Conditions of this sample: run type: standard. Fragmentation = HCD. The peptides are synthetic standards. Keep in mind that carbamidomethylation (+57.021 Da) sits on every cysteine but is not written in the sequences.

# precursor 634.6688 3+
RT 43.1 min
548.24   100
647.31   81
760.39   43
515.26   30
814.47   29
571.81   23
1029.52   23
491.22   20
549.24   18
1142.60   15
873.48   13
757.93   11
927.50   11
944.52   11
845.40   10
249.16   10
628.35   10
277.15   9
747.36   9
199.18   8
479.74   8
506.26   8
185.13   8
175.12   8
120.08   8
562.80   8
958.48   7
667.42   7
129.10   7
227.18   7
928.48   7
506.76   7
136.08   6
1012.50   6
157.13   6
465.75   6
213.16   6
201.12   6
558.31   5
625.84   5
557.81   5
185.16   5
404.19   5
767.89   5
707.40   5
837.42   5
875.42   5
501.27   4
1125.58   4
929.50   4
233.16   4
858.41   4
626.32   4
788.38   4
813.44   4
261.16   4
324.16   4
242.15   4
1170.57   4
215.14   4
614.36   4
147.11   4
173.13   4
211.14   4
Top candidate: QKSELSDGIAILVGSNDR
Estimated probability: 99%
Modified residues: none | Formula: C79H136N24O30 | Error: -0.4 ppm | Share of listed intensity explained: 73% | Bond coverage: 10 of 17 | Neutral mass: 1900.985 Da | Order taken from the database: Q1-D7, N16-D17
Peaks accounted for:
548.24   100 y5+
647.31   81 y6+
760.39   43 y7+
515.26   30 b10++
814.47   29 unassigned
571.81   23 b11++
1029.52   23 b10+
491.22   20 y4+
549.24   18 unassigned
1142.60   15 b11+
873.48   13 y8+
757.93   11 unassigned
927.50   11 y9-NH3+
944.52   11 y9+
845.40   10 b8+
249.16   10 unassigned
628.35   10 b12++
277.15   9 unassigned
747.36   9 unassigned
199.18   8 IL-CO internal
479.74   8 b9++
506.26   8 b10-H2O++
185.13   8 IA internal
175.12   8 y1+
120.08   8 b2-H2O++
562.80   8 b11-H2O++
958.48   7 b9+
667.42   7 unassigned
129.10   7 unassigned
227.18   7 IL internal
928.48   7 unassigned
506.76   7 unassigned
136.08   6 unassigned
1012.50   6 b10-NH3+
157.13   6 IA-CO internal
465.75   6 unassigned
213.16   6 LV internal
201.12   6 LS internal
558.31   5 y11++ iso1
625.84   5 unassigned
557.81   5 y11++
185.16   5 LV-CO internal
404.19   5 y3+
767.89   5 unassigned
707.40   5 unassigned
837.42   5 unassigned
875.42   5 unassigned
501.27   4 unassigned
1125.58   4 b11-NH3+
929.50   4 unassigned
233.16   4 unassigned
858.41   4 unassigned
626.32   4 unassigned
788.38   4 b7+
813.44   4 unassigned
261.16   4 unassigned
324.16   4 y6++
242.15   4 GIA internal
1170.57   4 unassigned
215.14   4 unassigned
614.36   4 unassigned
147.11   4 unassigned
173.13   4 LS-CO internal
211.14   4 unassigned